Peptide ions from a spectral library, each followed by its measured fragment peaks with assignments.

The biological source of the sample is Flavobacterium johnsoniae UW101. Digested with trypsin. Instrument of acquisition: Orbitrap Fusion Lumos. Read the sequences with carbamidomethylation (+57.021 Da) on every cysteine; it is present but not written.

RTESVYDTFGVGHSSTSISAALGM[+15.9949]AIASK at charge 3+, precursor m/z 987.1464
157.1319;6
167.0911;22 = GH-CO internal
195.0860;13 = GH internal
205.0623;9 = GM[+15.9949] internal
216.1326;9 = y2-H2O
225.0968;8 = HS internal
234.1430;33 = y2
254.1478;6
276.0990;9 = GM[+15.9949]A internal
282.1176;8 = GHS internal
305.1799;37 = y3
325.1851;6
387.1958;10 = b3
396.2210;5
418.2630;17 = y4
460.2202;7
489.3000;15 = y5
541.2473;5 = b9-H2O²⁺
545.3017;9 = a5
573.2947;17 = b5
578.7628;6 = b10²⁺
629.3573;22 = y7-CH4SO
665.3051;7
693.3549;15 = y7
708.3621;5 = a6
711.3396;16
711.8416;17
725.3358;24 = b13²⁺
736.3578;18 = b6
737.3519;6
739.3312;5
742.4402;14 = y8-CH4SO
746.3456;6
754.8541;7
759.8472;7 = b14-H2O²⁺
768.8517;26 = b14²⁺
779.3968;6
794.3564;8
803.3615;12 = b15-H2O²⁺
806.4398;8 = y8
812.3687;8 = b15²⁺
813.4756;11 = y9-CH4SO
834.3579;10 = b7-NH3
844.8792;7
845.3800;10
851.3824;96 = b7
853.8859;11 = b16-H2O²⁺
854.3871;13 = b16-H2O²⁺ isotope
862.8882;8 = b16²⁺
863.3908;9 = b16²⁺ isotope
877.4731;5 = y9
879.8932;5
884.5121;8 = y10-CH4SO
888.3948;23
897.4014;30 = b17-H2O²⁺
906.4077;15 = b17²⁺
934.4174;10 = b8-H2O
945.4390;7
948.5074;5 = y10
949.4474;5
952.4299;28 = b8
953.9435;15 = b18-H2O²⁺
962.9493;7 = b18²⁺
963.4485;11 = b18²⁺ isotope
966.4725;6
971.5444;25 = y11-CH4SO
997.4587;38 = b19-H2O²⁺
1006.4635;18 = b19²⁺
1024.4725;9
1032.9760;22 = b20-H2O²⁺
1035.5414;12 = y11
1041.9824;13 = b20²⁺
1042.4829;19 = b20²⁺ isotope
1068.4948;6 = b21-H2O²⁺
1068.9960;10 = b21-NH3²⁺
1071.5018;20 = a9
1077.4994;33 = b21²⁺
1084.6222;6 = y12-CH4SO
1099.4969;23 = b9
1128.5232;7 = a10
1134.0360;8 = b22²⁺
1139.4962;6 = b10-NH3
1156.5177;55 = b10
1162.5531;6 = b23²⁺
1171.6610;7 = y13-CH4SO
1210.5679;6
1211.5636;6
1227.5887;50 = a11
1239.5634;5
1255.5846;64 = b11
1268.6061;7
1284.6086;19 = a12
1294.5959;6 = b12-H2O
1295.5851;7 = b12-NH3
1312.6047;100 = b12
1359.7357;9 = y15-CH4SO
1421.6575;5
1446.7615;10 = y16-CH4SO
1447.7662;11 = y16-CH4SO isotope
1449.6652;8 = b13
ID confidence: 0.99

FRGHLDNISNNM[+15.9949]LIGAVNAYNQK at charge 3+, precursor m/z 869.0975
157.1328;22
169.1323;14
175.1177;26
182.3455;16
186.8884;17
189.0374;17
207.1120;17
233.1307;18
258.1440;28 = y2-NH3
260.1799;17
262.0840;21 = NM[+15.9949] internal
275.1705;17 = y2
279.0957;18
284.1956;21 = LIG internal
285.1551;21 = AVN internal
315.2857;16
389.2119;67 = y3
396.1886;17
420.7072;38 = b7²⁺
437.1182;20
463.2517;20
477.2465;26 = b8²⁺
481.2308;17 = b4-NH3
498.2544;25 = b4
512.2590;28
520.7662;25 = b9²⁺
552.2782;35 = y4
611.3392;24 = b5
623.3112;22 = y5
626.2961;73 = b11-NH3²⁺
627.3154;19
634.8072;97 = b11²⁺
671.0236;20
699.8137;32 = b12-NH3²⁺
708.3237;36 = b12²⁺
709.3281;37
710.3566;22
725.0353;18
726.3652;71 = b6
737.3538;49 = y6
819.4105;22
840.4089;68 = b7
899.3984;21
925.4984;32 = a8
953.4899;52 = b8
964.4781;100 = y9
989.4505;20
1041.5168;24
1058.5443;21
1106.0553;22
1127.5773;20
1155.5726;21
1629.2189;20
ID confidence: 0.99

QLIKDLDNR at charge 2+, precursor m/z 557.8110
108.7887;5
110.0703;27
111.7065;4
115.0856;6
120.0800;9
129.1013;100
130.0853;17
131.1170;7
136.0746;37
140.8603;6
147.1118;41
150.9789;6
153.1008;5
155.1169;17
156.6880;6
158.0915;9 = y1-NH3
158.1163;7
173.1270;6
175.1178;38 = y1
175.1420;6
196.1435;11
197.1275;19
200.9553;6
210.8965;7
211.1069;6
214.1536;15 = a2
224.1385;20 = b2-H2O
225.1223;14 = b2-NH3
226.1178;15
234.1226;10
242.1488;12 = b2
242.1854;7
244.1283;13
249.1695;11
250.1172;17
253.1174;8
260.1965;7
272.1338;12 = y2-NH3
273.1181;7
289.1604;76 = y2
337.2213;9 = b3-H2O
380.6980;10 = y6²⁺
386.7166;8
410.0754;7
411.6775;8
425.7844;8
444.2310;18
501.7447;9
505.2332;58
517.2695;25 = y4
528.7159;8
548.8067;34 = precursor-H2O²⁺
549.3027;41 = precursor-NH3²⁺
585.3192;8
618.3189;42
632.2973;27 = y5
727.3685;9
760.3909;49 = y6
809.4418;11 = b7-NH3
838.4266;26
861.4388;17
869.4521;9
872.3821;8
873.4729;32 = y7
ID confidence: 0.99